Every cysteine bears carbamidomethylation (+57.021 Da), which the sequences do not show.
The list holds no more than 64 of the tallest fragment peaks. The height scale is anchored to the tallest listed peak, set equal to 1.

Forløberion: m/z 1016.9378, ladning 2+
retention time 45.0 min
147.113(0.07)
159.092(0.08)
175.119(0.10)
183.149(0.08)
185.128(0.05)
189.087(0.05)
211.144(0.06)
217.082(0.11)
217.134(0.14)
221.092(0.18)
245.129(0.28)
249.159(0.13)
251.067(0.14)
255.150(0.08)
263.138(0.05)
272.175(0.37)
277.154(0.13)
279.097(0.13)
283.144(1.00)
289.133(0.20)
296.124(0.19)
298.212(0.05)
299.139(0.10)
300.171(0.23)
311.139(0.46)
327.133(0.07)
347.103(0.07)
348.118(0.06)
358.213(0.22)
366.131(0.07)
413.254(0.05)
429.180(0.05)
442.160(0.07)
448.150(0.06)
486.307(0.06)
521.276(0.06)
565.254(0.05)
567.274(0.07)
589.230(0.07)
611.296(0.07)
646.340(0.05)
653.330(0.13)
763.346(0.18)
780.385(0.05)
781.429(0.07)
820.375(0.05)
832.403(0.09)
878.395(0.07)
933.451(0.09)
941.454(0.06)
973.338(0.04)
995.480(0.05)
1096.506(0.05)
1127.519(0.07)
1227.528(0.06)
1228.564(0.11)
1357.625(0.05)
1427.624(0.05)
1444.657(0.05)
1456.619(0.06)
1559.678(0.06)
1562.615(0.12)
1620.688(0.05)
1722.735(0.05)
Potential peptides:
1) FYYDSETGECKPFIYGG: 0.99
Mods: only the fixed ones
Elemental formula: C94H125N19O30S
Calculated mass: 2031.8560 Da
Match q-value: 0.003
Precursor neutral mass: 2031.861 Da
Termini: one end was not made by the enzyme
Order not fixed by the main ion series: F1-Y2, G8-E9, P12-I14, Y15-G17
Fragment ions:
* 296.12 = y3
* 653.33 = y6
* 781.43 = y7
* 941.45 = y8
* 1127.52 = y10
* 1228.56 = y11
* 1357.63 = y12
* 1444.66 = y13
* 1559.68 = y14
* 1722.74 = y15
* 311.14 = b2
* 589.23 = b4
* 1427.62 = y13-NH3
* 283.14 = a2
* 347.10 = internal-GEC
* 348.12 = internal-YDS-H2O
* 358.21 = internal-PFI
* 366.13 = internal-YDS
* 442.16 = internal-YYD
* 448.15 = internal-TGEC
* 486.31 = internal-KPFI
* 521.28 = internal-PFIY

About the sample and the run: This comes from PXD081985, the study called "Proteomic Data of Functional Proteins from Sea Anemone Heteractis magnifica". Sample conditions: organism: Heteractis magnifica; material: tentacle tissue. Digestion: trypsin. Fragmentation by HCD; spectra measured on Q Exactive.